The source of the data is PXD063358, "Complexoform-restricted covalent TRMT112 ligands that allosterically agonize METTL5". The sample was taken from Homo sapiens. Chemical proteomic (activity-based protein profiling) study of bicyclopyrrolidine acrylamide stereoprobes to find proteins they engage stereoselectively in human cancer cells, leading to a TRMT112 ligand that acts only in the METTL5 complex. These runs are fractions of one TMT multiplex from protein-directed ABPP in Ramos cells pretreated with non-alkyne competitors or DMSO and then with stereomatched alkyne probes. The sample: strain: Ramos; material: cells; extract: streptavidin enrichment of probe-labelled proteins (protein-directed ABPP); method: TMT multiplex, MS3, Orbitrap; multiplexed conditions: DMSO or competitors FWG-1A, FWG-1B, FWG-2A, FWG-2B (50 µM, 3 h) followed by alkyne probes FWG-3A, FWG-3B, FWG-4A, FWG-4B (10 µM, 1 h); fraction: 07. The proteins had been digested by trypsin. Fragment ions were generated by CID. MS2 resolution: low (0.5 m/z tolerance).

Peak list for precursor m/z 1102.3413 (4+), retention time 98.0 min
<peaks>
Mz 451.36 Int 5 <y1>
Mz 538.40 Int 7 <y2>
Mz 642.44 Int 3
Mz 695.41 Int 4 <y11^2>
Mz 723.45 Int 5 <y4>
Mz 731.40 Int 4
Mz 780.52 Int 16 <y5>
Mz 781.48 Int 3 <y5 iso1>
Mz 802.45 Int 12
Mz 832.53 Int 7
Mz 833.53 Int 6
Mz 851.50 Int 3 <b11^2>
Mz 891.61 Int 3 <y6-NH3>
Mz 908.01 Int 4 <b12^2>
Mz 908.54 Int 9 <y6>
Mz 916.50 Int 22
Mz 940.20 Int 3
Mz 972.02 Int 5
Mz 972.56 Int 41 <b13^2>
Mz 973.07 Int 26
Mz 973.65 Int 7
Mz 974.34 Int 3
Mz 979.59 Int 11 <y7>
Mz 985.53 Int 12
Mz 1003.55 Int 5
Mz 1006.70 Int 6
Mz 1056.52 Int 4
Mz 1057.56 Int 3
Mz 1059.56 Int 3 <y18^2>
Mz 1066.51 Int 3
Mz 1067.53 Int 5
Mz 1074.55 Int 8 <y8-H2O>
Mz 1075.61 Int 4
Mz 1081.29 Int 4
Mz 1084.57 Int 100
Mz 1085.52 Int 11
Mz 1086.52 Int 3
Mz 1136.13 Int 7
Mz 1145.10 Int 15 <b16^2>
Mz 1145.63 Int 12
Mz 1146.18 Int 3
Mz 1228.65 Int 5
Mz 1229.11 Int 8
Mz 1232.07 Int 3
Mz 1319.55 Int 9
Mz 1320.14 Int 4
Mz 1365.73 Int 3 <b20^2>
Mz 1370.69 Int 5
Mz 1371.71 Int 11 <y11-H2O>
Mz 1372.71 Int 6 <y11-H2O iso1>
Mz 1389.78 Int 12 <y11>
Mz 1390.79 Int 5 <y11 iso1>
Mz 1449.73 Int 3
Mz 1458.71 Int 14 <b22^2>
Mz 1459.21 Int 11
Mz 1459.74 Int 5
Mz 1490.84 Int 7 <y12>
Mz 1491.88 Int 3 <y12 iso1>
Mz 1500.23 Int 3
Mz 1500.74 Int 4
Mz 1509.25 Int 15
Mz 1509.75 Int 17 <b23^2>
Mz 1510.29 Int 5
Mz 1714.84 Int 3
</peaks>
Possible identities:
- [+304.2071]-TPK[+304.2071]PVEPAASDLEPFTPTDQSVTPEAIAQGGQSK[+304.2071] (90%)
Chemical formula: C176[13C]21H316N42[15N]6O64; Monoisotopic mass: 4405.3475 Da; Precursor mass error: -2.6 ppm; Explained intensity: 37%; Backbone bonds with an ion: 13 of 33